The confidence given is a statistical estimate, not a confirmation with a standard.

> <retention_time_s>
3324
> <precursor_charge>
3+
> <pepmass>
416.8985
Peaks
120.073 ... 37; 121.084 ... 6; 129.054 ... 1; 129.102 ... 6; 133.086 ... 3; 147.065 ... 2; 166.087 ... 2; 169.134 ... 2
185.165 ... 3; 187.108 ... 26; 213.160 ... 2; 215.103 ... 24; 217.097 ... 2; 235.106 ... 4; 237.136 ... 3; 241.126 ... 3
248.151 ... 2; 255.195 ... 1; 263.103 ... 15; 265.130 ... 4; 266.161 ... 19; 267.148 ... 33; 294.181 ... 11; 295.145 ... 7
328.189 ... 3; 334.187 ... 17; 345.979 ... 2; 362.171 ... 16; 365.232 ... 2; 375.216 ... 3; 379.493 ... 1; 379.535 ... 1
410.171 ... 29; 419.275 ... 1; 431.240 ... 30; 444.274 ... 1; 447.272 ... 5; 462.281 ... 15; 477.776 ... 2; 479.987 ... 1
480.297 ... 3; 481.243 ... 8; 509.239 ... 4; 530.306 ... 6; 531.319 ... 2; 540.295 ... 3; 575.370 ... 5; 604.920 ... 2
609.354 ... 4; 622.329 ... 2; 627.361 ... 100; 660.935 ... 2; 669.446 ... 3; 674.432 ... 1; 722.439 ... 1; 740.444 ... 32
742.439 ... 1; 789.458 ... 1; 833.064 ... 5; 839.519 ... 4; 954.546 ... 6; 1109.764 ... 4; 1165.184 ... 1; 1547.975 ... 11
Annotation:
166.087 → y1
185.165 → int(VL-CO)
187.108 → int(DV-CO)
213.160 → int(VL)
215.103 → int(DV)
235.106 → int(FD-CO)
237.136 → int(VH)
263.103 → int(FD)
266.161 → int(HK)
267.148 → a2
294.181 → y2
295.145 → b2
328.189 → int(DVL)
334.187 → int(PVH)
362.171 → int(FDV)
365.232 → int(VHK)
410.171 → b3
431.240 → y3
447.272 → int(LPVH)
462.281 → int(PVHK)
477.776 → y8++
481.243 → a4
509.239 → b4
530.306 → y4
622.329 → b5
627.361 → y5
740.444 → y6
839.519 → y7
954.546 → y8
Call: FFDVLPVHKF
Posterior probability: 0.99
Modifications: none; Molecular formula: C64H89N13O13; Protein: Protein arginine methyltransferase NDUFAF7, mitochondrial (NDUFAF7, Q7L592); Location: 217-226; Taxon: Homo sapiens; Measured neutral mass: 1247.674 Da; Residues whose order the peaks leave open: none

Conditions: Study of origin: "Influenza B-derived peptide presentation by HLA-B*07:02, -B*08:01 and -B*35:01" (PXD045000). Organism: Homo sapiens. The sample: strain: C1R.B*07:02; material: B-lymphoblastoid cells; genotype: transfected with HLA-B*07:02; treatment: uninfected; extract: HLA class I peptides immunopurified with W6/32 antibody; fraction: pool 3. Keep in mind that nobody digested this sample with a protease before measuring it. Data were collected on Q Exactive.